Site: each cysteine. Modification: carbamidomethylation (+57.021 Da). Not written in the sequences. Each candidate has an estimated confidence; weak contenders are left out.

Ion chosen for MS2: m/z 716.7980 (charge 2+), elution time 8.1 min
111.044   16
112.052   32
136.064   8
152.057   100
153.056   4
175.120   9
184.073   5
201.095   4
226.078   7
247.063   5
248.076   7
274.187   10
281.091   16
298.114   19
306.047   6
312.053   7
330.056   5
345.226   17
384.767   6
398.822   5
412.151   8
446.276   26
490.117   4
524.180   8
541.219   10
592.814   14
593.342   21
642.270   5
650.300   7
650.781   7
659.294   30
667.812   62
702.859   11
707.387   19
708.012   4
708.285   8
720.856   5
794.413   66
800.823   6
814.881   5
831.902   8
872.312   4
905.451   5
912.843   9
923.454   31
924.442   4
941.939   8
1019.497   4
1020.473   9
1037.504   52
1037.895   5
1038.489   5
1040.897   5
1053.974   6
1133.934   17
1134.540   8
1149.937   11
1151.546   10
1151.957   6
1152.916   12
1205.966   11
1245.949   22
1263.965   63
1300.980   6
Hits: {"S(ph)NNNESNFTAVR": 0.99}
Modifications: phosphorylation on S1
Chemical formula: C54H86N19O25P
Calculated monoisotopic mass: 1431.5780 Da
Mass error: +2.4 ppm
Intensity explained: 40%
Backbone bonds with an ion: 10 of 11
Neutral mass: 1431.581 Da
Labelled peaks: {"y1": 175.120, "b2-98": 184.073, "y2": 274.187, "b3-98": 298.114, "y3": 345.226, "y4": 446.276, "y5": 593.342, "precursor-98^2": 667.812, "y6": 707.387, "precursor-17^2": 708.285, "y7": 794.413, "y8-18": 905.451, "y8": 923.454, "y9-18": 1019.497, "y9-17": 1020.473, "y9": 1037.504, "y10": 1151.546}

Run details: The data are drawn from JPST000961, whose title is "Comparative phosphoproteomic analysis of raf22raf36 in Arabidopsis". Taxonomy: Arabidopsis thaliana. Digestion of the proteins employed trypsin. Measurements were performed with TripleTOF 5600 as the instrument.